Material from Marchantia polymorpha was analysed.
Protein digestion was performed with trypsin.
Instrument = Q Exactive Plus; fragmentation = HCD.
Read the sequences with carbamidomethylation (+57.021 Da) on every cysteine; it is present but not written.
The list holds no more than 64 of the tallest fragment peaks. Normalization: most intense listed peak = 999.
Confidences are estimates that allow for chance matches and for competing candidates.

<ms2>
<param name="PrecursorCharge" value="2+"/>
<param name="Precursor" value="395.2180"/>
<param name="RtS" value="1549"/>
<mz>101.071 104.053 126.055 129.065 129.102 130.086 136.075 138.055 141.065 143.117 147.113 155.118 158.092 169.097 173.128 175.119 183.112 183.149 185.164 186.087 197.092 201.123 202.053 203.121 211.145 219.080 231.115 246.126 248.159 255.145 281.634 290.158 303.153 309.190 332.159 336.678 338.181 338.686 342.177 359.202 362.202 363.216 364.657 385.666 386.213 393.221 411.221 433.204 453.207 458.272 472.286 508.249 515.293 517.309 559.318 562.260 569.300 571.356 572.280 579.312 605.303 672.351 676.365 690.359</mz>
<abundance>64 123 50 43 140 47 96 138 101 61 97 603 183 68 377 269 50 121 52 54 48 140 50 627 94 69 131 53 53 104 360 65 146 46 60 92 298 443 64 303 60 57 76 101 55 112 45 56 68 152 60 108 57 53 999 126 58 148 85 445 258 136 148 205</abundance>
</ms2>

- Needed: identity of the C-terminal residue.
  Arginine, written R.

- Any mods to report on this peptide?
  No, there is none to report.

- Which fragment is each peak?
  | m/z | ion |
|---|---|
| 175.119 | y1 |
| 359.202 | y3 |
| 458.272 | y4 |
| 559.318 | y5 |
| 690.359 | y6 |
| 231.115 | b2 |
| 332.159 | b3 |
| 158.092 | y1-NH3 |
| 255.145 | y2-NH3 |
| 342.177 | y3-NH3 |
| 672.351 | y6-H2O |
| 336.678 | y6-H2O 2+ |
| 203.121 | a2 |
| 386.213 | precursor-H2O 2+ |
| 104.053 | immonium M |

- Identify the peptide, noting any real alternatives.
  1. VMTVSPR (99%)

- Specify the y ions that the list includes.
  y1, y3, y4, y5 and y6.

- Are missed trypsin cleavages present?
  It has none.

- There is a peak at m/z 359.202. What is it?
  Assignment for m/z 359.202: y3, i.e. the last 3 residues (SPR), charge 1+.